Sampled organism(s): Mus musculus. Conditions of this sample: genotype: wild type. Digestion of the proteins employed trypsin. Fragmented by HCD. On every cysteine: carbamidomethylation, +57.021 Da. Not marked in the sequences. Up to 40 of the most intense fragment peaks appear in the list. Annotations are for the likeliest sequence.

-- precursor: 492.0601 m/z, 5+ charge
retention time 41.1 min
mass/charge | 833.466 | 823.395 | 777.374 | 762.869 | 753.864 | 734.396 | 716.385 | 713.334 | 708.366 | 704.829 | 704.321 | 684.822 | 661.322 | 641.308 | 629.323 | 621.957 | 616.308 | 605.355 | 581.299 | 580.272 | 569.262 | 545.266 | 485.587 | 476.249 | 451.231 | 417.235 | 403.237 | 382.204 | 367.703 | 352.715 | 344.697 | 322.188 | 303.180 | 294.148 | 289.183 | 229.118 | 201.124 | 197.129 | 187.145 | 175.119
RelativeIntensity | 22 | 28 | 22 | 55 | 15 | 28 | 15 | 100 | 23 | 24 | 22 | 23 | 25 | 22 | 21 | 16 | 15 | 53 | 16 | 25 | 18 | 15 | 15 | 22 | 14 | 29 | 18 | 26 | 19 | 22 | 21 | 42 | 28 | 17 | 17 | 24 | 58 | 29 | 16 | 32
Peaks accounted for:
m/z 175.119: y1 +R
m/z 322.188: y2 +F
m/z 451.231: y3 +E
m/z 580.272: y4 +E
m/z 708.366: y5 +K
m/z 823.395: y6 +D
m/z 476.249: y7^2+ +K
m/z 641.308: y11^2+
m/z 684.822: y12^2+ +S
m/z 713.334: y13^2+ +G
m/z 762.869: y14^2+ +V
m/z 229.118: b2 +VE
m/z 833.466: b7
m/z 417.235: b7^2+
m/z 753.864: y14-H2O^2+
m/z 201.124: a2
Suggested sequence: VETLRPHVVGSGGTDKDKEEFR 0.90
Modified residues: none; Chemical formula: C105H170N32O36; Mass error: +7.5 ppm; Cleavages seen: 13 of 21; Organism: Mus musculus; Neutral mass: 2455.264 Da